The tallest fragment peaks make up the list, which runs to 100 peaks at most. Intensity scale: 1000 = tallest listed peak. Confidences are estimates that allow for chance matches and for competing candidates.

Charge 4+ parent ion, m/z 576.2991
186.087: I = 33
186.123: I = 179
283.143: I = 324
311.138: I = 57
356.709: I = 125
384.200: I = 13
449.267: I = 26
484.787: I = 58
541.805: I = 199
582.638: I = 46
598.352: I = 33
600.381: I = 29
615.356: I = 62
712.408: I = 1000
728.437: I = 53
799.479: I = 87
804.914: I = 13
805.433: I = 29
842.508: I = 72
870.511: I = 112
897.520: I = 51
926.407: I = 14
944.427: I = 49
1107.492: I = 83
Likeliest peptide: FYFVHSYYINAGKPGQVVGR
Chance of being right: 99%
Chemical formula: C110H156N28O27
Calculated mass: 2301.1695 Da
Precursor error: -0.9 ppm
Backbone bonds with an ion: 10 of 19
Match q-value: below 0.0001
Stretches of unproven order: F1-Y2, F3-V4, S6-Y7, G12-K13, G15-R20
Peak assignments: 186.087 internal NA, 186.123 internal GK, 283.143 a2, 311.138 b2, 356.709 y7^2, 384.200 internal FVH, 449.267 y9^2, 484.787 y10^2, 541.805 y11^2, 582.638 y16^3, 598.352 y12^2, 615.356 y6, 712.408 y7, 804.914 y15^2, 897.520 y9, 926.407 b7-H2O, 944.427 b7, 1107.492 b8

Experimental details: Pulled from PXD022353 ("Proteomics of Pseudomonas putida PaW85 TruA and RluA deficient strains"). Sample origin: Pseudomonas putida KT2440. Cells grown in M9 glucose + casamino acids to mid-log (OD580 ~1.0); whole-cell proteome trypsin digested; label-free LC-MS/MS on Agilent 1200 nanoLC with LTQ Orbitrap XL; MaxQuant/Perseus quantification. Conditions of this sample: strain: PaW85 (KT2440 isogenic); material: whole cells; genotype: wild type; medium: M9 glucose + casamino acids; time: mid-log phase. Protease: trypsin. The spectra were recorded on LTQ Orbitrap XL.